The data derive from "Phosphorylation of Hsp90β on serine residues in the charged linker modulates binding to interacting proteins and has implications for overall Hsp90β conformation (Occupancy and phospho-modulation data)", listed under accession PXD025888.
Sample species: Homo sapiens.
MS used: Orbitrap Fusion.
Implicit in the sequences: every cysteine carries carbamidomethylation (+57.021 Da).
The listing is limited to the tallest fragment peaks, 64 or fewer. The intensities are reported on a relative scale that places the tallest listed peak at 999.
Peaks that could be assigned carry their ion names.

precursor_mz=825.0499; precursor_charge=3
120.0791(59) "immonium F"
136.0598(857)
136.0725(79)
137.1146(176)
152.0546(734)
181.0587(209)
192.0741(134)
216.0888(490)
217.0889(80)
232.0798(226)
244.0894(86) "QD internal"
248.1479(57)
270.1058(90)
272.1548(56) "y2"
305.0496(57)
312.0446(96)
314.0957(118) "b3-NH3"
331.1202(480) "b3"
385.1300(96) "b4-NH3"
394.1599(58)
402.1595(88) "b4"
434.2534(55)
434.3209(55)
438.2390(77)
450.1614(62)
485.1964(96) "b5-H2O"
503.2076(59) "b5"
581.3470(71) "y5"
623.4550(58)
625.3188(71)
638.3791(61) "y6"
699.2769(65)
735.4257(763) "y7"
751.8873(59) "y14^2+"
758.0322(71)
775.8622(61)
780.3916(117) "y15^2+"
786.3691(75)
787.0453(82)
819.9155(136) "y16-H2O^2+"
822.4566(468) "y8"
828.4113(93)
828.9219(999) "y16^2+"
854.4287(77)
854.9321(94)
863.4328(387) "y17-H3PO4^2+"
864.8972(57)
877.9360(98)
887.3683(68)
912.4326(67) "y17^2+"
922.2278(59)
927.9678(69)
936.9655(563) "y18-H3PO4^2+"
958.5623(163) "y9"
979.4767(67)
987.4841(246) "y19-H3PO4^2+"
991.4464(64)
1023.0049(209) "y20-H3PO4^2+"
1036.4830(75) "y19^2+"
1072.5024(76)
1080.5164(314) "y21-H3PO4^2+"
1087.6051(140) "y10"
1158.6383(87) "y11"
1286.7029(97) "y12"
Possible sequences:
#1 SQDATFS(+79.97)PGSEQAEK(+8.01)SPGPIVSR(+10.01) - near certain
PTMs: phosphorylation on S7, a heavy SILAC label on K15 and a heavy SILAC label on R23
Molecular formula: C88[13C]12H160N23[15N]6O41P
Calculated mass: 2472.1289 Da
Precursor mass error: -0.4 ppm
Bonds covered: 16 of 22
Protein: Zinc finger C3HC-type protein 1 (ZC3HC1, Q86WB0)
Location: 329-351
Precursor neutral mass: 2472.128 Da
Order not fixed by the main ion series: S1-D3, S10-E11, P19-V21, S22-R23